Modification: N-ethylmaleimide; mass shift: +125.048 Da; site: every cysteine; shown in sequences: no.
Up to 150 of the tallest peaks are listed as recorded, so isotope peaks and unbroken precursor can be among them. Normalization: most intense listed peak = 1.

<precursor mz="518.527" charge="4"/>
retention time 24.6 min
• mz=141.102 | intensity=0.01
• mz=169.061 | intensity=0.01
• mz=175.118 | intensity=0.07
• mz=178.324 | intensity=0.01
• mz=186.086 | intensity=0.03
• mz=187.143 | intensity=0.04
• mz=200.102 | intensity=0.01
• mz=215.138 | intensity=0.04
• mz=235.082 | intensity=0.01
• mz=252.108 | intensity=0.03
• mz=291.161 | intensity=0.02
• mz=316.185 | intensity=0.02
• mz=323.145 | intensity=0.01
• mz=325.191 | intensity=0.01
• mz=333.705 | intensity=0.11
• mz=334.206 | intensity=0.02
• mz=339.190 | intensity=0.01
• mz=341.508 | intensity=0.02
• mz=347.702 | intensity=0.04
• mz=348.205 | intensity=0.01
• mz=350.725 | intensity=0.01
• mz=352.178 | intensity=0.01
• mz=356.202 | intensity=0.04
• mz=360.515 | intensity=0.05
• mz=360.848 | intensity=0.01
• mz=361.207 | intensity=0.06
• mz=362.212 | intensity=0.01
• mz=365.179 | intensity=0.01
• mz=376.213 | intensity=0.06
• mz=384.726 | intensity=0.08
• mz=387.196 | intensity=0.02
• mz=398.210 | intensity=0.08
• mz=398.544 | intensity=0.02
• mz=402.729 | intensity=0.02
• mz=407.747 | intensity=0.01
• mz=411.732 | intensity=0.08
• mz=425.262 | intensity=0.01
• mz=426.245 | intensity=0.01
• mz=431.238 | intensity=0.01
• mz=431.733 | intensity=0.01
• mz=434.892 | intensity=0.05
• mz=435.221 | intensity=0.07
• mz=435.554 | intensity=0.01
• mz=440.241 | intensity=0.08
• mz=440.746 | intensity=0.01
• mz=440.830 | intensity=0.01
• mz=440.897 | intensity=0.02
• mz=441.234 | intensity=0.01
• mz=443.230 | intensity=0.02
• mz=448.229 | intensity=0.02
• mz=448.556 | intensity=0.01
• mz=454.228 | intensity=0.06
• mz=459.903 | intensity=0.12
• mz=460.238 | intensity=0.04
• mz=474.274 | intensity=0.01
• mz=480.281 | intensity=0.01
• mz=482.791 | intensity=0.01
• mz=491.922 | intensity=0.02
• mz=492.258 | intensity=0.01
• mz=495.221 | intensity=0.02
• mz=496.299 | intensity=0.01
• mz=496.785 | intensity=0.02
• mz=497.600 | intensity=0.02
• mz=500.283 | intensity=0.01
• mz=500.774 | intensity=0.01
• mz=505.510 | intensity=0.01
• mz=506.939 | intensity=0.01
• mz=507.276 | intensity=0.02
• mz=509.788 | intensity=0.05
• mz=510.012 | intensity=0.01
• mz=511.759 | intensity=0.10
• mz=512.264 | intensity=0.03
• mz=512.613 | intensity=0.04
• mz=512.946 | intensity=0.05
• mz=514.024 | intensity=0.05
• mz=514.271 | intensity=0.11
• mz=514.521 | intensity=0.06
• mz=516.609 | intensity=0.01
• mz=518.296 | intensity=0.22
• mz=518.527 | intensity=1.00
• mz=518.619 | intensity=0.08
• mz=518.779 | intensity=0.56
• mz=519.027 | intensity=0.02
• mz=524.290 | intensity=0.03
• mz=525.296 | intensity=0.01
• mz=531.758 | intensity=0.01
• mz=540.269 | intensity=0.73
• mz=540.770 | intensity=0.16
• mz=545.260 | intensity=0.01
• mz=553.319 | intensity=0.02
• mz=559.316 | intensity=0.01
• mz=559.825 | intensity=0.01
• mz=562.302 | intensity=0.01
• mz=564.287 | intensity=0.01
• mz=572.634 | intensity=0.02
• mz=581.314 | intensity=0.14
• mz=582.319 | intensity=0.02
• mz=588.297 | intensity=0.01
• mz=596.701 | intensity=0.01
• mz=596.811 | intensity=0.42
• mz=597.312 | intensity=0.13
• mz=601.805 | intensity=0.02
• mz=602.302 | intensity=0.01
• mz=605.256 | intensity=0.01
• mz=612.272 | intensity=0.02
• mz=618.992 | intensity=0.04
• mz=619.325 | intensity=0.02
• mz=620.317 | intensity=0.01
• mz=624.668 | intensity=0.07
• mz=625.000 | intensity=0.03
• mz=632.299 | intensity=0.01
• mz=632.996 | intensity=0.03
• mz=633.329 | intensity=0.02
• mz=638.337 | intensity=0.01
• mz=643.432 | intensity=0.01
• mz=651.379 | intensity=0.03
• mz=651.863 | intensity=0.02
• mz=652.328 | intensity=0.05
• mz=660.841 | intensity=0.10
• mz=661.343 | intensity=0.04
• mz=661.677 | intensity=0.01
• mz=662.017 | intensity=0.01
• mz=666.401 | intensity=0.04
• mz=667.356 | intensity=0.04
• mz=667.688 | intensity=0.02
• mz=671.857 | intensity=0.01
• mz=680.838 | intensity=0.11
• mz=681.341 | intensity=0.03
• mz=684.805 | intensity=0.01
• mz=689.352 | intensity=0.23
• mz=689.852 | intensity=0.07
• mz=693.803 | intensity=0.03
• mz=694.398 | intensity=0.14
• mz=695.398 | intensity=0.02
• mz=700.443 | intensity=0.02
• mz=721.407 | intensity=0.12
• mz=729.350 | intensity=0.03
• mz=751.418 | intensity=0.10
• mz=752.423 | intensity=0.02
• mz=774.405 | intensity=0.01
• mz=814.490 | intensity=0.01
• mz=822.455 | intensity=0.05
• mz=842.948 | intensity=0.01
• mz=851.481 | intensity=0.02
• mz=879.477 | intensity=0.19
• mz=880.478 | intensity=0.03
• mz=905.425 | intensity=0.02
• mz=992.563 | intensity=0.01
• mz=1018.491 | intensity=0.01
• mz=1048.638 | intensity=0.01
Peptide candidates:
  AQRPAGLGQIGHRPSSAPDR, 99%
Elemental formula: C86H143N33O27; Calculated mass: 2070.0831 Da; Intensity explained: 75%; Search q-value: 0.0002; Protein match: glycerol kinase (FGENESH: predicted gene_14.241, A0A0K3CQU6); Location: 13-32; Organism: Rhodotorula toruloides; Precursor neutral mass: 2070.079 Da
Identified fragments:
y1: 175.118
internal-GQ: 186.086
b2: 200.102
b6(2+): 291.161
b7-NH3(2+): 339.190
y9(3+): 341.508
b7(2+): 347.702
b7(2+) 13C: 348.205
b3: 356.202
y10(3+): 360.515
y10(3+) 13C: 360.848
y7(2+): 365.179
b8(2+): 376.213
y3: 387.196
y11(3+): 398.210
y11(3+) 13C: 398.544
b9-H2O(2+): 431.238
b9-NH3(2+): 431.733
b9(2+): 440.241
b9(2+) 13C: 440.746
y12(3+): 440.897
y12(3+) 13C: 441.234
y8(2+): 443.230
y13(3+): 459.903
y13(3+) 13C: 460.238
a5: 496.299
b10(2+): 496.785
y14(3+): 497.600
y9(2+): 511.759
y9(2+) 13C: 512.264
precursor-H2O(4+): 514.024
precursor-NH3(4+): 514.271
precursor-NH3(4+) 13C: 514.521
y15(3+): 516.609
precursor(4+): 518.527
precursor(4+) 13C: 518.779
precursor(4+) 13C2: 519.027
b5: 524.290
b5 13C: 525.296
y10-NH3(2+): 531.758
y10(2+): 540.269
y10(2+) 13C: 540.770
a6: 553.319
b17(3+): 562.302
b6-NH3: 564.287
y17(3+): 572.634
b6: 581.314
b6 13C: 582.319
y11-NH3(2+): 588.297
y11(2+): 596.811
y11(2+) 13C: 597.312
y18(3+): 624.668
y18(3+) 13C: 625.000
y6: 632.299
b19(3+): 632.996
b19(3+) 13C: 633.329
y12-NH3(2+): 652.328
y12(2+): 660.841
y12(2+) 13C: 661.343
a7: 666.401
y19(3+): 667.356
y19(3+) 13C: 667.688
y13-NH3(2+): 680.838
y13-NH3(2+) 13C: 681.341
y13(2+): 689.352
y13(2+) 13C: 689.852
b7: 694.398
b7 13C: 695.398
y7: 729.350
b8: 751.418
b8 13C: 752.423
y15(2+): 774.405
b17(2+): 842.948
a9: 851.481
b9: 879.477
b9 13C: 880.478
b10: 992.563

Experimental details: Organisms in this study: Yarrowia lipolytica and Rhodotorula toruloides. Sample details: strain: IFO0880; material: cells; method: label-free data-dependent acquisition, Orbitrap Fusion Lumos. Cleaved with trypsin. Ion dissociation was performed by HCD.